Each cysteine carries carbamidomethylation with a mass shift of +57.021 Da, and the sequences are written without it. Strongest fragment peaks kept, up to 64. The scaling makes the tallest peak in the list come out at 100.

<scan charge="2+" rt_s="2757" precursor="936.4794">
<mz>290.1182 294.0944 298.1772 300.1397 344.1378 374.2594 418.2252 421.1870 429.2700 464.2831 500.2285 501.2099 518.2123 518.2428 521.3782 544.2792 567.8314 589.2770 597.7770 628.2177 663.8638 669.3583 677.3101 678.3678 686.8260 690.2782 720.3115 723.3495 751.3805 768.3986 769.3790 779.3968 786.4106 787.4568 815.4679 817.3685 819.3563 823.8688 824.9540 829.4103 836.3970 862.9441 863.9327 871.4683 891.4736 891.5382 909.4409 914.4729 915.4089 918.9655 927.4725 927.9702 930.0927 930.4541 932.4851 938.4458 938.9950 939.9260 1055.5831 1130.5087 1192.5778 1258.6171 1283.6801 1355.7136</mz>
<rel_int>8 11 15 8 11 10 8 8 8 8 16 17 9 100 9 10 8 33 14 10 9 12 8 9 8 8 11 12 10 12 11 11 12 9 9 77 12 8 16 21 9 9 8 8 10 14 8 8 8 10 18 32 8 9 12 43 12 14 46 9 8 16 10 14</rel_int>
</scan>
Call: TLTLANGDRIPMAPNCK (prob. 0.99)
Error: +2.6 ppm
Matched peaks:
y2-NH3: 290.1182
b3-H2O: 298.1772
int. PMA: 300.1397
y3: 421.1870
b4: 429.2700
y4-H2O: 500.2285
y4-NH3: 501.2099
y4: 518.2428
y5: 589.2770
y12++: 686.8260
y6: 720.3115
b8-H2O: 768.3986
b8-NH3: 769.3790
y7: 817.3685
y15++: 829.4103
precursor-H2O++: 927.4725
precursor-NH3++: 927.9702
y8: 930.4541
b10: 1055.5831
y11: 1258.6171
b12: 1283.6801

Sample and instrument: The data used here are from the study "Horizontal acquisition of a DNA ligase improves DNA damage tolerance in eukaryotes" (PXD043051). The sample analysed here came from Adineta vaga. The sample: material: whole animal soluble protein extract. The enzyme used for digestion was trypsin. Instrument: timsTOF Pro.